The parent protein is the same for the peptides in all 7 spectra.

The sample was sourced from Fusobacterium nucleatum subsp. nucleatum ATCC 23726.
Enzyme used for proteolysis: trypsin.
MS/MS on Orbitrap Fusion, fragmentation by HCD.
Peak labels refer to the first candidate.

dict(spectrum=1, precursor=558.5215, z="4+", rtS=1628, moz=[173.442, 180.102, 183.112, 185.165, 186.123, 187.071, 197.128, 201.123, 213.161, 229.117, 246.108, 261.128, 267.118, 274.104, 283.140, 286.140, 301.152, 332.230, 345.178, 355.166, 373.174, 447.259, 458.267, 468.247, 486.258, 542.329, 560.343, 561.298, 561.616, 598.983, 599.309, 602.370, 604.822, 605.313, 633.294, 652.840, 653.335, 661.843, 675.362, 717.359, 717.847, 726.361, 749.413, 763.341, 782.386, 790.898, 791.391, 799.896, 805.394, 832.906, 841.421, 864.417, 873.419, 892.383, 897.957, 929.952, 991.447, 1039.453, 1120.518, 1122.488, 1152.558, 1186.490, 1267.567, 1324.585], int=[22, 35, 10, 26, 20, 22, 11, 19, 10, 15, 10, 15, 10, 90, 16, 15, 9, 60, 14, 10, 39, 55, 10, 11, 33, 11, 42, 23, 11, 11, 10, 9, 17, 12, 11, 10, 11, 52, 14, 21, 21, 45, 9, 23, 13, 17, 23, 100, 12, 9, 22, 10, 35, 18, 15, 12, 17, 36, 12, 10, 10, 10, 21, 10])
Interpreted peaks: 332.230 is y3 +GKK | 447.259 is y4 +D | 560.343 is y5 +L | 675.362 is y6 +D | 604.822 is y10²⁺ | 661.843 is y11²⁺ +N | 726.361 is y12²⁺ +E | 799.896 is y13²⁺ +F | 873.419 is y14²⁺ +M(+15.99) | 929.952 is y15²⁺ +L | 653.335 is y16³⁺ +V | 274.104 is b3 +SGE | 373.174 is b4 +V | 486.258 is b5 +L | 633.294 is b6 +M(+15.99) | 542.329 is y5-H2O | 652.840 is y11-H2O²⁺ | 717.359 is y12-H2O²⁺ | 717.847 is y12-NH3²⁺ | 790.898 is y13-H2O²⁺ | 791.391 is y13-NH3²⁺ | 841.421 is y14-CH4SO²⁺ | 864.417 is y14-H2O²⁺ | 897.957 is y15-CH4SO²⁺ | 355.166 is b4-H2O | 468.247 is b5-H2O | 246.108 is a3 | 345.178 is a4 | 185.165 is internal VL-CO | 186.123 is internal GK | 187.071 is internal GE | 201.123 is internal EV-CO | 213.161 is internal VL | 229.117 is internal EV | 261.128 is internal LM(+15.99) | 286.140 is internal GEV | 301.152 is internal DGK
Assignment: SGEVLM(+15.99)FENTRFEDLDGKK
Conf.: 99%

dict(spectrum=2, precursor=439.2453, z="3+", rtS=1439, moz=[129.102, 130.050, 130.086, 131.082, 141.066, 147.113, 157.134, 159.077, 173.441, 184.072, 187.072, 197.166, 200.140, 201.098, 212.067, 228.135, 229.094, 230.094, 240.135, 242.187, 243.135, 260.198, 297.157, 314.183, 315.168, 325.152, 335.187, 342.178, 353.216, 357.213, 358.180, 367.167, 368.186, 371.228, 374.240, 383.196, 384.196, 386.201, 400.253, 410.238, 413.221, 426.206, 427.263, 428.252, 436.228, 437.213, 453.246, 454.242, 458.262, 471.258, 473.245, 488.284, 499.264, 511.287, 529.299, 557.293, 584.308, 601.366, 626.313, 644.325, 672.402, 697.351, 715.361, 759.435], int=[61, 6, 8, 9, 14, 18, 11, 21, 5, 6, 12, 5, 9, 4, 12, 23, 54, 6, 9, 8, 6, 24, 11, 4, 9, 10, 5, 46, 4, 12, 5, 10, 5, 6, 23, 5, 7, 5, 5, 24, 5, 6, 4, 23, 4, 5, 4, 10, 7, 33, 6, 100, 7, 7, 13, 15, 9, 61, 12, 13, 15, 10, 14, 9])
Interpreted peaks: 147.113 is y1 +K | 260.198 is y2 +L | 374.240 is y3 +N | 488.284 is y4 +N | 601.366 is y5 +I | 672.402 is y6 +A | 759.435 is y7 +S | 187.072 is b2 +GE | 315.168 is b3 +K | 428.252 is b4 +L | 557.293 is b5 +E | 644.325 is b6 +S | 715.361 is b7 +A | 129.102 is y1-H2O | 130.086 is y1-NH3 | 242.187 is y2-H2O | 357.213 is y3-NH3 | 471.258 is y4-NH3 | 436.228 is y8-NH3²⁺ | 297.157 is b3-H2O | 410.238 is b4-H2O | 626.313 is b6-H2O | 697.351 is b7-H2O | 159.077 is a2 | 400.253 is a4 | 529.299 is a5 | 200.140 is internal IN-CO | 201.098 is internal NN-CO | 228.135 is internal IN | 229.094 is internal NN | 243.135 is internal LE | 342.178 is internal INN | 353.216 is internal EKL-H2O | 371.228 is internal EKL | 386.201 is internal SAIN | 458.262 is internal KLES
Assignment: GEKLESAINNLK
Conf.: 99%

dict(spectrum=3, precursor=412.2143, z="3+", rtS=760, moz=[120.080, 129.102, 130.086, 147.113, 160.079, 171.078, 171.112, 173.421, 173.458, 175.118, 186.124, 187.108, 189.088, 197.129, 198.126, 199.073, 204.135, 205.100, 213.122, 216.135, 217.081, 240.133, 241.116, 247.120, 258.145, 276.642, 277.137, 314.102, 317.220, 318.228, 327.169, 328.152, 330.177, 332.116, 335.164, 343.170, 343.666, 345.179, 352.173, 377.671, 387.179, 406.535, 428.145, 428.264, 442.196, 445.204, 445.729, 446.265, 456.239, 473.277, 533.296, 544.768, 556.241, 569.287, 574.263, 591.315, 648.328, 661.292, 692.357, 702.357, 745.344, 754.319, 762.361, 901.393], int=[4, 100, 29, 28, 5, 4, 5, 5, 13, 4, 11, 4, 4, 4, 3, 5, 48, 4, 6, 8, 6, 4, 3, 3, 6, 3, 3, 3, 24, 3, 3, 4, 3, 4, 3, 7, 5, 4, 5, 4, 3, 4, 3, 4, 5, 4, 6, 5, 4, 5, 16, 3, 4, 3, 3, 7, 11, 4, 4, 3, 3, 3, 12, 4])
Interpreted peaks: 147.113 is y1 +K | 204.135 is y2 +G | 317.220 is y3 +L | 446.265 is y4 +E | 533.296 is y5 +S | 648.328 is y6 +D | 762.361 is y7 +N | 445.729 is y8²⁺ +K | 258.145 is b2 +KE | 345.179 is b3 +S | 473.277 is b4 +K | 544.768 is b10²⁺ | 129.102 is y1-H2O | 130.086 is y1-NH3 | 186.124 is y2-H2O | 187.108 is y2-NH3 | 745.344 is y7-NH3 | 240.133 is b2-H2O | 241.116 is b2-NH3 | 327.169 is b3-H2O | 328.152 is b3-NH3 | 456.239 is b4-NH3 | 901.393 is b8-NH3 | 406.535 is p-NH3³⁺ | 189.088 is internal ES-CO | 198.126 is internal SK-H2O | 199.073 is internal ES-H2O | 216.135 is internal SK | 217.081 is internal ES | 330.177 is internal SKN | 445.204 is internal SKND
Assignment: KESKNDSELGK
Conf.: 99%

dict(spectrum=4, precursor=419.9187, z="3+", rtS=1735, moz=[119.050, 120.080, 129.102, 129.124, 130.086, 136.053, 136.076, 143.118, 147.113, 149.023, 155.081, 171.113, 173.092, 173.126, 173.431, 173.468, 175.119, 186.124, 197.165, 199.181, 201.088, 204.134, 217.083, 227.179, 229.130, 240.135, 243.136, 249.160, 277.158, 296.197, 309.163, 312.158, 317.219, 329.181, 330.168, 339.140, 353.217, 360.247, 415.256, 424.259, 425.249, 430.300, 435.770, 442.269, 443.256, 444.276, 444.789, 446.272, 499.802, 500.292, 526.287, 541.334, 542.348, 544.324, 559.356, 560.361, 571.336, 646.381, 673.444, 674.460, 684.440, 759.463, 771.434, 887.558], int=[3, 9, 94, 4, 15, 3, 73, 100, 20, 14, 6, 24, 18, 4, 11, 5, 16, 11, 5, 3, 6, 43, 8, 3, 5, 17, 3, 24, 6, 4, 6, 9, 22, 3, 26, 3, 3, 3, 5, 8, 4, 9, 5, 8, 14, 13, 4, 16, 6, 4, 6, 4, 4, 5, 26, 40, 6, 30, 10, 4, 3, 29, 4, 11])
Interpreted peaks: 147.113 is y1 +K | 204.134 is y2 +G | 317.219 is y3 +L | 430.300 is y4 +L | 559.356 is y5 +E | 646.381 is y6 +S | 759.463 is y7 +L | 887.558 is y8 +K | 444.276 is y8²⁺ | 544.324 is y10²⁺ +AE | 171.113 is b2 +AV | 129.102 is y1-H2O | 130.086 is y1-NH3 | 186.124 is y2-H2O | 541.334 is y5-H2O | 435.770 is y8-NH3²⁺ | 499.802 is y9-H2O²⁺ | 500.292 is y9-NH3²⁺ | 143.118 is a2 | 173.092 is internal AE-CO | 201.088 is internal AE | 217.083 is internal SE | 243.136 is internal EL | 312.158 is internal LSE-H2O | 329.181 is internal AEK | 330.168 is internal LSE | 442.269 is internal AEKL
Assignment: AVAEKLSELLGK
Conf.: 99%

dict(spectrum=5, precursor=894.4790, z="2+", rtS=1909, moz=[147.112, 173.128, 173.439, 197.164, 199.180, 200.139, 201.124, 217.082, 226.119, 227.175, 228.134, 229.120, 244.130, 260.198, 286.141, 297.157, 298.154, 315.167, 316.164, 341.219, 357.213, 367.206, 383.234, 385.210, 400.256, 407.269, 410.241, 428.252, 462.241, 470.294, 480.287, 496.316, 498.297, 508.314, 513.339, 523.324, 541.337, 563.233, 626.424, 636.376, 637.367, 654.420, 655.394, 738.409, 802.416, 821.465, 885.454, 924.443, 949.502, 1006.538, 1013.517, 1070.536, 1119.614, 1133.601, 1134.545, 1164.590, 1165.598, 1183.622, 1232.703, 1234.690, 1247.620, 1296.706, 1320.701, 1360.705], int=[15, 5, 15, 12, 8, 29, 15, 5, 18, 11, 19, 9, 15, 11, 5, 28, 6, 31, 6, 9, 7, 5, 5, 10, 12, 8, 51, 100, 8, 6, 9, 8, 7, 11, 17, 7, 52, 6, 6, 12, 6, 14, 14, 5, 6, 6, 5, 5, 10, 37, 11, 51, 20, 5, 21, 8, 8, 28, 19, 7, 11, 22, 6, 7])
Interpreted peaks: 147.112 is y1 +K | 260.198 is y2 +L | 407.269 is y3 +F | 508.314 is y4 +T | 802.416 is y6 +M(+15.99)F | 1134.545 is y10 | 1247.620 is y11 +I | 1360.705 is y12 +L | 315.167 is b3 +ADK | 428.252 is b4 +I | 541.337 is b5 +L | 654.420 is b6 +I | 637.367 is y5-H2O | 885.454 is y7-CH4SO | 1013.517 is y9-CH4SO | 1070.536 is y10-CH4SO | 1183.622 is y11-CH4SO | 1296.706 is y12-CH4SO | 297.157 is b3-H2O | 410.241 is b4-H2O | 523.324 is b5-H2O | 400.256 is a4 | 513.339 is a5 | 626.424 is a6 | 199.180 is internal IL-CO | 227.175 is internal IL | 228.134 is internal IGG | 244.130 is internal DK | 341.219 is internal LIGG | 357.213 is internal DKI
Assignment: ADKILIGGAM(+15.99)M(+15.99)FTFLK
Conf.: 99%

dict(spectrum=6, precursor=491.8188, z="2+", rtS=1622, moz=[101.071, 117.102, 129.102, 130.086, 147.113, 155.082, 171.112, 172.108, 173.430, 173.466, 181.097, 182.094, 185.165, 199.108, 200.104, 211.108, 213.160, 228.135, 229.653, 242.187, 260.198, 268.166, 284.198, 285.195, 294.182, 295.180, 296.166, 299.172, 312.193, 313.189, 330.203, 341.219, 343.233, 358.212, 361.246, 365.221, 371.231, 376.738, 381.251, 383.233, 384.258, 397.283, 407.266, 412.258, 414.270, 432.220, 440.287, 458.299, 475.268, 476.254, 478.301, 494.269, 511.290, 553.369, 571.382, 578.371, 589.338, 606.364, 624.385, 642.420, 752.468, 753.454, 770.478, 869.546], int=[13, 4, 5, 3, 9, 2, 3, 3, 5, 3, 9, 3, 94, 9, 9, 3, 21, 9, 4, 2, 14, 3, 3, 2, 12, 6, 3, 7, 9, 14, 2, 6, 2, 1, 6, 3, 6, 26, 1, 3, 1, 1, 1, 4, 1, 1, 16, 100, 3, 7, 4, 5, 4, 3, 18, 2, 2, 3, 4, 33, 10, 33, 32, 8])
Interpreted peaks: 147.113 is y1 +K | 260.198 is y2 +I | 361.246 is y3 +T | 458.299 is y4 +P | 229.653 is y4²⁺ | 571.382 is y5 +L | 642.420 is y6 +A | 770.478 is y7 +Q | 869.546 is y8 +V | 213.160 is b2 +IV | 341.219 is b3 +Q | 412.258 is b4 +A | 129.102 is y1-H2O | 130.086 is y1-NH3 | 242.187 is y2-H2O | 343.233 is y3-H2O | 440.287 is y4-H2O | 553.369 is y5-H2O | 752.468 is y7-H2O | 753.454 is y7-NH3 | 376.738 is y7-H2O²⁺ | 185.165 is a2 | 384.258 is a4 | 171.112 is internal PT-CO | 172.108 is internal QA-CO | 181.097 is internal PT-H2O | 199.108 is internal PT | 200.104 is internal QA | 228.135 is internal VQ | 294.182 is internal LPT-H2O | 299.172 is internal VQA | 312.193 is internal LPT | 313.189 is internal QAL | 383.233 is internal ALPT | 101.071 is imm(Q)
Assignment: IVQALPTIK
Conf.: 99%

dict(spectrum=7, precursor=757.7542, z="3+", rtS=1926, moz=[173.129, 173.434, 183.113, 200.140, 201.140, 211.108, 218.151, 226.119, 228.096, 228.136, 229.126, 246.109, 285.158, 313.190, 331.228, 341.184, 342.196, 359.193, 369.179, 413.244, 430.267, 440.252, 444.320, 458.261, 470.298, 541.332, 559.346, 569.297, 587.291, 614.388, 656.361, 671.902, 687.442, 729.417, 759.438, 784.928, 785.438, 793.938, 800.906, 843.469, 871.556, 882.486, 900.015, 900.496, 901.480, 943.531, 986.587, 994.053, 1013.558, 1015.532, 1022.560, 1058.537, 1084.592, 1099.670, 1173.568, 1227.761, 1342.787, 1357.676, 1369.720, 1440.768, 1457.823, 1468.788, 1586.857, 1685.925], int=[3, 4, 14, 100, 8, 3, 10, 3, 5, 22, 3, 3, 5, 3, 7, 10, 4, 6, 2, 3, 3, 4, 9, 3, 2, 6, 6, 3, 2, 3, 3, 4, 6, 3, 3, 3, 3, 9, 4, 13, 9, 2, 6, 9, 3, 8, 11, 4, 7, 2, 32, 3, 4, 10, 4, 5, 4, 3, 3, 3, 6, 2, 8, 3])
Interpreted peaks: 218.151 is y2 +AK | 331.228 is y3 +L | 444.320 is y4 +L | 559.346 is y5 +D | 687.442 is y6 +K | 871.556 is y8 +LA | 986.587 is y9 +D | 1099.670 is y10 +L | 1227.761 is y11 +K | 614.388 is y11²⁺ | 1342.787 is y12 +D | 671.902 is y12²⁺ | 1457.823 is y13 +D | 729.417 is y13²⁺ | 1586.857 is y14 +E | 793.938 is y14²⁺ | 1685.925 is y15 +V | 843.469 is y15²⁺ | 900.015 is y16²⁺ +L | 943.531 is y17²⁺ +S | 994.053 is y18²⁺ +T | 1022.560 is y19²⁺ +G | 228.136 is b2 +NI | 285.158 is b3 +G | 541.332 is y5-H2O | 784.928 is y14-H2O²⁺ | 1013.558 is y19-H2O²⁺ | 211.108 is b2-NH3 | 369.179 is b4-NH3 | 569.297 is b6-NH3 | 200.140 is a2 | 246.109 is internal GTS | 359.193 is internal IGTS | 470.298 is internal KLDL
Assignment: NIGTSLVEDDKLDLAKDLLAK
Conf.: 99%

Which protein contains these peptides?
Phosphoglycerate kinase (pgk, Q8RFN7).

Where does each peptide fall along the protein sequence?
IVQALPTIK (36-44), AVAEKLSELLGK (75-86), GEKLESAINNLK (96-107), SGEVLMFENTRFEDLDGKK (108-126), KESKNDSELGK (126-136), ADKILIGGAMMFTFLK (219-234), NIGTSLVEDDKLDLAKDLLAK (239-259).

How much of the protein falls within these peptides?
Sequence coverage is 25% (99 of 398 residues).